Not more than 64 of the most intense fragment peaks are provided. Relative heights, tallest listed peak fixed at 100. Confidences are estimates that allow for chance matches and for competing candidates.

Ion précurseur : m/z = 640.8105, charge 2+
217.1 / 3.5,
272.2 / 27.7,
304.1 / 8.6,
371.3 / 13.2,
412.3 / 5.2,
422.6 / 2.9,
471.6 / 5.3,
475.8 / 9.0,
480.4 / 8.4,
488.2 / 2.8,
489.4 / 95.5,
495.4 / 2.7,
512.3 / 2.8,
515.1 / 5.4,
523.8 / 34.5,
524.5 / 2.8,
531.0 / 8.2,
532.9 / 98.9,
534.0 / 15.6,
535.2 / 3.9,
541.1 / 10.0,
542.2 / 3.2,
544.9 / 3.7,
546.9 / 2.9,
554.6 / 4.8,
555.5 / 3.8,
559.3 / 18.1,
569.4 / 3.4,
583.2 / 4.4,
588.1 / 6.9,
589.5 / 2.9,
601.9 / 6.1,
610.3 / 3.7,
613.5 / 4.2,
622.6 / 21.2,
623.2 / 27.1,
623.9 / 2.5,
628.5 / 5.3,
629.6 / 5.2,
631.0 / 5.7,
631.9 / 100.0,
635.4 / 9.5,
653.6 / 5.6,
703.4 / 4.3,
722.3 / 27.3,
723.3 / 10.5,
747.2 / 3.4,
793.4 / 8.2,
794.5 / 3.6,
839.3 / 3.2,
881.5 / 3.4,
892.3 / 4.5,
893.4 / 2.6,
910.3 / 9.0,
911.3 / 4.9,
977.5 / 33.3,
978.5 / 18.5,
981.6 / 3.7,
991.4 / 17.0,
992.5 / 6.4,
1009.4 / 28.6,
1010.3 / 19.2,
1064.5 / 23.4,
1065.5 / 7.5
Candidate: SESPSASTYVPR (confidence 99%)
PTMs: none
Elemental formula: C54H85N15O21
Calculated monoisotopic mass: 1279.6044 Da
Backbone bonds with an ion: 8 of 11
Protein match: Lipoxygenase (KP509_07G087700, A0A8T2UK21)
Location: 232-243
Protein's organism: Ceratopteris richardii
Measured neutral mass: 1279.606 Da
Annotation: 272.2 y2; 371.3 y3; 635.4 y5; 722.3 y6; 793.4 y7; 977.5 y9; 489.4 y9++; 1064.5 y10; 532.9 y10++; 217.1 b2; 304.1 b3; 488.2 b5; 559.3 b6; 747.2 b8; 910.3 b9; 1009.4 b10; 480.4 y9-H2O++; 523.8 y10-H2O++; 892.3 b9-H2O; 991.4 b10-H2O; 631.9 parent-H2O++; 723.3 y6 M+1; 794.5 y7 M+1; 893.4 b9-H2O M+1; 911.3 b9 M+1; 978.5 y9 M+1; 992.5 b10-H2O M+1; 1010.3 b10 M+1; 1065.5 y10 M+1

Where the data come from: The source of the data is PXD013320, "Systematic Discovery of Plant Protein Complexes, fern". The specimen is from Ceratopteris richardii. Recorded for this sample: run type: fraction series; material: frond extract; extract: native extract, size exclusion chromatography. Proteolysis was carried out with trypsin. Instrument for these spectra: Orbitrap Fusion. Low-resolution MS/MS; allow 0.5 m/z on fragment masses.